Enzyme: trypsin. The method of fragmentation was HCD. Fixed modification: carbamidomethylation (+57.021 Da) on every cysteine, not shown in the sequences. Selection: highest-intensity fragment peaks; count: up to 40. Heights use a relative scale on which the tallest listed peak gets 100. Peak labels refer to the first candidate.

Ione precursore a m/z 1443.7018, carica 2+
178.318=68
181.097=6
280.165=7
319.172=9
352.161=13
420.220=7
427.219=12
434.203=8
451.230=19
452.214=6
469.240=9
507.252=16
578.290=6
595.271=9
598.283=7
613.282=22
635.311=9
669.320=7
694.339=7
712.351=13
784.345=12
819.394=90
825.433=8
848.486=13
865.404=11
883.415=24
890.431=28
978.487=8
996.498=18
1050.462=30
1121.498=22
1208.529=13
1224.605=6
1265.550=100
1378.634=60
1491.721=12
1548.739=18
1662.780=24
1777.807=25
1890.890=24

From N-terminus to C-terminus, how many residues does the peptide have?
Residue count: 30.

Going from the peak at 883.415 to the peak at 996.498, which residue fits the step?
A residue mass of 113.084, that of leucine or isoleucine (L/I), matches the observed gap of 113.083.

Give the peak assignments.
* 319.172 = y3
* 352.161 = b4-H2O
* 420.220 = y4
* 427.219 = int(PTVE)
* 451.230 = b5-H2O
* 452.214 = b5-NH3
* 469.240 = b5
* 507.252 = y5
* 578.290 = y6
* 598.283 = b6
* 613.282 = int(PTVEAD)
* 635.311 = y7
* 669.320 = b7
* 784.345 = b8
* 819.394 = y9
* 865.404 = b9-H2O
* 883.415 = b9
* 890.431 = y10
* 978.487 = b10-H2O
* 996.498 = b10
* 1050.462 = y11
* 1121.498 = y12
* 1208.529 = y13
* 1224.605 = b12
* 1265.550 = y14
* 1378.634 = y15
* 1491.721 = y16
* 1548.739 = y17
* 1662.780 = y18
* 1777.807 = y19
* 1890.890 = y20

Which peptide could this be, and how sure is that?
GNPTVEADVLLDNGIIGSACAPSGASTGSR (confidence 0.99)

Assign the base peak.
m/z 1265.550 is assigned as y14, that is, the last 14 residues (GSACAPSGASTGSR), charge 1+.

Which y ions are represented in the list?
y3, y4, y5, y6, y7, y9, y10, y11, y12, y13, y14, y15, y16, y17, y18, y19 and y20.

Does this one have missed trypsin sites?
Zero.